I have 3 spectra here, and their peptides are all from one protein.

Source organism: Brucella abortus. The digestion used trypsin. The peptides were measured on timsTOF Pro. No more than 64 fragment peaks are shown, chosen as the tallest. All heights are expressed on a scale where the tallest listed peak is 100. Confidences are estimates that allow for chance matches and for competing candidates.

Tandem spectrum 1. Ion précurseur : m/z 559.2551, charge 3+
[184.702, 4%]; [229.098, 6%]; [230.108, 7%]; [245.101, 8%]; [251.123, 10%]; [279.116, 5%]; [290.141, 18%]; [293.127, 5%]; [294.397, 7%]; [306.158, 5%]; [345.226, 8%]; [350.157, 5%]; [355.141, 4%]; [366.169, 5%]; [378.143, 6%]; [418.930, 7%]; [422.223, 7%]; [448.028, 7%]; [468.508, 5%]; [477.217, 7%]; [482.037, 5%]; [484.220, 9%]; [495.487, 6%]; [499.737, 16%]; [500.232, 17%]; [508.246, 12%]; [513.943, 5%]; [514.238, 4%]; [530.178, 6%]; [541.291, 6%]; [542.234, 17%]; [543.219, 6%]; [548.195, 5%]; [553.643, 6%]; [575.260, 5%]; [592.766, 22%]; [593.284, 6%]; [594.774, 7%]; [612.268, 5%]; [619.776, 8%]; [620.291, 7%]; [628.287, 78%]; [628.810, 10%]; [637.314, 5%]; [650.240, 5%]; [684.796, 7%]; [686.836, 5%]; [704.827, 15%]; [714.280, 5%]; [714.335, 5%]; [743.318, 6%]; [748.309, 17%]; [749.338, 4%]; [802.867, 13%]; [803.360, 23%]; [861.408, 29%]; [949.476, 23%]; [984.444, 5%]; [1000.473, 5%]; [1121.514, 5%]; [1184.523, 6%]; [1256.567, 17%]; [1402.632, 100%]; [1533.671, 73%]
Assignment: AAMFAGEHINNTEDR
ID confidence: 99%
Runners-up: none close
Labelled peaks: 290.141: y2, 748.309: y6, 861.408: y7, 499.737: y8^2, 1184.523: y10, 592.766: y10^2, 628.287: y11^2, 1402.632: y12, 1533.671: y13, 802.867: y14^2, 619.776: y11-17^2, 620.291: b12-18^2, 684.796: b13-18^2, 251.123: internal-MF-28, 279.116: internal-MF

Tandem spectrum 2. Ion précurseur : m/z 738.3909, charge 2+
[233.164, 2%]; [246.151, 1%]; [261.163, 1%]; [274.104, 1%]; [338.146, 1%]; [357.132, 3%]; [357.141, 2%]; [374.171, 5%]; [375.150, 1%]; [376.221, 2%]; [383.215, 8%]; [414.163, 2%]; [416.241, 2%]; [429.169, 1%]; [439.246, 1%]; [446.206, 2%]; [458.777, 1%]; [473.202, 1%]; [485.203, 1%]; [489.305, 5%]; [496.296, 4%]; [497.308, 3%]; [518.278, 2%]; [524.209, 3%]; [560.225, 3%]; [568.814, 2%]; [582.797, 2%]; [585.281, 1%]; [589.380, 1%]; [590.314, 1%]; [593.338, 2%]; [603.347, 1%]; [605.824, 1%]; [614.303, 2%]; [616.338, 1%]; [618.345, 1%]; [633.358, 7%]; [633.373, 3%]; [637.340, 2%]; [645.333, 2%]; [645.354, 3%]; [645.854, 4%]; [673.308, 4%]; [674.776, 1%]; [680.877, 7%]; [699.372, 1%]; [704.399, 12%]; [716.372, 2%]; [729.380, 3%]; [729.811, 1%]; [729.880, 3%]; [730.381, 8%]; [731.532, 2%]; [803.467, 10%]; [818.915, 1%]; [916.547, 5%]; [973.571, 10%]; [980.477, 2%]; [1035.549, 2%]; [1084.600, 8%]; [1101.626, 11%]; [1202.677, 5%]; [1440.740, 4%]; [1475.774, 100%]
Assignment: DASTQGLVAHLHAR
ID confidence: 99%
Runners-up: none close
Labelled peaks: 383.215: y3, 496.296: y4, 633.358: y5, 704.399: y6, 803.467: y7, 916.547: y8, 458.777: y8^2, 973.571: y9, 1101.626: y10, 1202.677: y11, 645.354: y12^2, 680.877: y13^2, 274.104: b3, 375.150: b4, 560.225: b6, 673.308: b7, 980.477: b10, 616.338: y5-17, 1084.600: y10-17, 357.141: b4-18, 485.203: b5-18, 729.380: precursor-18^2, 729.880: precursor-17^2, 1475.774: precursor, 645.854: y12^2 M+1

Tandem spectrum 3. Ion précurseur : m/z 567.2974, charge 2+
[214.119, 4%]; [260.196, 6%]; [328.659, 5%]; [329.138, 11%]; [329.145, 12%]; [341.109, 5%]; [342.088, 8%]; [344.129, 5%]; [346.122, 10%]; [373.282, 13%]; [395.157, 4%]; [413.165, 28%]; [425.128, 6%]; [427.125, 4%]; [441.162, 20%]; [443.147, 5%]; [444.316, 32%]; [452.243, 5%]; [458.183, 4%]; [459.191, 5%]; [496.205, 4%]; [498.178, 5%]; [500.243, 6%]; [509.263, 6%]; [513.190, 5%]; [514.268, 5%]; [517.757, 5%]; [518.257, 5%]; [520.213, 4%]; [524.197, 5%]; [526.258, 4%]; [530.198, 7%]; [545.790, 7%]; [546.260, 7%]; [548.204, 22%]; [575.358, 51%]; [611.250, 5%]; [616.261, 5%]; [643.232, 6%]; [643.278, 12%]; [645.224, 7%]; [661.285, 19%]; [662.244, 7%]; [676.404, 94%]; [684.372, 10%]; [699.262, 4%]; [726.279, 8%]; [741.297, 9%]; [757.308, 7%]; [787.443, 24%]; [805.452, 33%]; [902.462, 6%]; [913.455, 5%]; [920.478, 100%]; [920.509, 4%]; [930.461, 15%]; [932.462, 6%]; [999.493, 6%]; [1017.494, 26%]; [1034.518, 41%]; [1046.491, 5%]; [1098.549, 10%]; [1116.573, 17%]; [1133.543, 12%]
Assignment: VNDETMALLK
ID confidence: 99%
Runners-up: none close
Labelled peaks: 260.196: y2, 373.282: y3, 444.316: y4, 575.358: y5, 676.404: y6, 805.452: y7, 920.478: y8, 1034.518: y9, 517.757: y9^2, 214.119: b2, 329.145: b3, 458.183: b4, 787.443: y7-18, 902.462: y8-18, 1017.494: y9-17, 441.162: b4-17, 346.122: internal-DET, 518.257: y9^2 M+1

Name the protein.
Glucose-6-phosphate isomerase (pgi, Q57F73).

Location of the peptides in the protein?
VNDETMALLK (57-66), AAMFAGEHINNTEDR (79-93), DASTQGLVAHLHAR (533-546).

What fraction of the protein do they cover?
39 of 549 residues (7%).